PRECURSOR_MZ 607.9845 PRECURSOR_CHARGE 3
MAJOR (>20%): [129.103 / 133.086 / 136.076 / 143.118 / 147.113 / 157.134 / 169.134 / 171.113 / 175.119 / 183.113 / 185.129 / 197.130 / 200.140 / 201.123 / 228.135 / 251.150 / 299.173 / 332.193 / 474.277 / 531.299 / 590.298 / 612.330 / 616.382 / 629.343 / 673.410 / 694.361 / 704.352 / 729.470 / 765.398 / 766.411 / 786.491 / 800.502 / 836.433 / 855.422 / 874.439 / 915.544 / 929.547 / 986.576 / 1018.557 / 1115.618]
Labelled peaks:
m/z 129.103: y1-18
m/z 136.076: Y immonium
m/z 143.118: a2
m/z 147.113: y1
m/z 171.113: b2
m/z 299.173: b3
m/z 474.277: y4
m/z 531.299: y5
m/z 694.361: y6
m/z 765.398: y7
m/z 836.433: y8
m/z 855.422: b9-18
Ranking:
1. VAQSGTDLTLAAYGPMVK, 90%
Mods: none
Molecular formula: C80H132N20O26S
Monoisotopic mass: 1820.9342 Da
Precursor mass error: -1.4 ppm
Share of listed intensity explained: 37%
Bonds covered: 8 of 17
Protein: 3-methyl-2-oxobutanoate dehydrogenase subunit beta (bkdB3, A0ABY3Z2G3)
Residues: 200-217

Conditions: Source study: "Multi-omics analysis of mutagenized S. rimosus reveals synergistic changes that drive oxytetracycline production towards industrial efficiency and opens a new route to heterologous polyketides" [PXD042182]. Taxon: Streptomyces rimosus subsp. rimosus. The protease here was trypsin. For these measurements the instrument was Q Exactive HF. The peak lists were processed by MaxQuant, which moves fragments of known charge to their 1+ m/z.